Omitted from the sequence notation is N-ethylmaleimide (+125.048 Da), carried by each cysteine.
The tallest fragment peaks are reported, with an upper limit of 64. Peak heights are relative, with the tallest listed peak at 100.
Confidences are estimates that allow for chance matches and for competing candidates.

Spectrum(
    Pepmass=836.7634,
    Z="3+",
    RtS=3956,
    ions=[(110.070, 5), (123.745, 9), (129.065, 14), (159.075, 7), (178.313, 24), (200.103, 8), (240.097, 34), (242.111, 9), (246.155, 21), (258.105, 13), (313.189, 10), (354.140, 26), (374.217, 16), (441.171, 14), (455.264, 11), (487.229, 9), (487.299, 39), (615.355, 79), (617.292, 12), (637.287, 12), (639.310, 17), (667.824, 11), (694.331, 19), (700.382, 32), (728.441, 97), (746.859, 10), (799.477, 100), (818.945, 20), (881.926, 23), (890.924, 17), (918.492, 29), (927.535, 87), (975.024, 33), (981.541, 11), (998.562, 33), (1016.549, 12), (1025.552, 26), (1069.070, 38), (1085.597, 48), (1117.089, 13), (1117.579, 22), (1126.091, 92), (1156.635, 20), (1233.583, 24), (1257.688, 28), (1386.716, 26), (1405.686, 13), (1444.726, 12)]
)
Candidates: {"EQNSTLAQHLETASAQAIQLQAR": "99%"}
PTMs: none | Molecular formula: C104H174N34O38 | Mass error: -1.8 ppm | Matched intensity: 86% | Bonds covered: 18 of 22 | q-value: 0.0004 | Observed mass: 2507.268 Da
Interpreted peaks:
110.070,imm(H)
159.075,int AS
200.103,int AQ
240.097,b2-H2O
246.155,y2
258.105,b2
354.140,b3-H2O
374.217,y3
441.171,b4-H2O
487.299,y4
615.355,y5
617.292,b11-H2O²⁺
667.824,b12-H2O²⁺
728.441,y6
746.859,b14-H2O²⁺
799.477,y7
818.945,y15²⁺
881.926,b17-H2O²⁺
890.924,b17²⁺
918.492,y17²⁺
927.535,y8
975.024,y18²⁺
981.541,y9-NH3
998.562,y9
1016.549,y19-H2O²⁺
1025.552,y19²⁺
1069.070,y20²⁺
1085.597,y10
1117.089,y21-H2O²⁺
1117.579,y21-NH3²⁺
1126.091,y21²⁺
1156.635,y11
1233.583,b11-H2O
1257.688,y12
1386.716,y13
1405.686,b13-H2O

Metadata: The study covers Yarrowia lipolytica and Rhodotorula toruloides. The digestion used trypsin. The peptide ions were fragmented by HCD.